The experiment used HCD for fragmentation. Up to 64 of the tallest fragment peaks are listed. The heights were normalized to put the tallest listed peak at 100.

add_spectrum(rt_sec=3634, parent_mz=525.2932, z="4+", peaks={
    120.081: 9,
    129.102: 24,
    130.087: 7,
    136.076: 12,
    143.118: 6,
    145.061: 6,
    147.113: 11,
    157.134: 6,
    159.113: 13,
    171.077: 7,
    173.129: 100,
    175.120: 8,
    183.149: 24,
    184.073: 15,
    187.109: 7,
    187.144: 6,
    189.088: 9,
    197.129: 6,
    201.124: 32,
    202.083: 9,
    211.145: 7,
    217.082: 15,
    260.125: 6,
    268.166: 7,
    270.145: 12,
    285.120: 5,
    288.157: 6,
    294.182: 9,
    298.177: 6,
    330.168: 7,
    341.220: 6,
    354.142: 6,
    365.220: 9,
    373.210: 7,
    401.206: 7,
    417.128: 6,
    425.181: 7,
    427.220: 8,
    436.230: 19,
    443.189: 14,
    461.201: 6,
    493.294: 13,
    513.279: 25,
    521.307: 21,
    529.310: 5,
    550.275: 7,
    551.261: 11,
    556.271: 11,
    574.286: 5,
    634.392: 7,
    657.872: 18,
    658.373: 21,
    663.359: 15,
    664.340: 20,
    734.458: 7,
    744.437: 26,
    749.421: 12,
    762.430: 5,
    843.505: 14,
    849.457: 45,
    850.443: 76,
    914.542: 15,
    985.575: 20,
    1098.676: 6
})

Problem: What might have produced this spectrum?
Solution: SNTSALPISEIAAVSKRPEK
Probability correct: 99%

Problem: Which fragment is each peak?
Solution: [(147.113, "y1"), (373.210, "y3"), (187.109, "y3++"), (529.310, "y4"), (744.437, "y6"), (843.505, "y7"), (914.542, "y8"), (985.575, "y9"), (493.294, "y9++"), (1098.676, "y10"), (657.872, "y12++"), (202.083, "b2"), (461.201, "b5"), (574.286, "b6"), (129.102, "y1-H2O"), (130.087, "y1-NH3"), (184.073, "b2-H2O"), (285.120, "b3-H2O"), (443.189, "b5-H2O"), (556.271, "b6-H2O"), (260.125, "int TSA"), (298.177, "int PIS"), (330.168, "int ISE"), (401.206, "int SEIA"), (427.220, "int PISE"), (658.373, "y12++ iso1")]

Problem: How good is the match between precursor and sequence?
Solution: Calculated m/z: 525.2930; error: +0.3 ppm.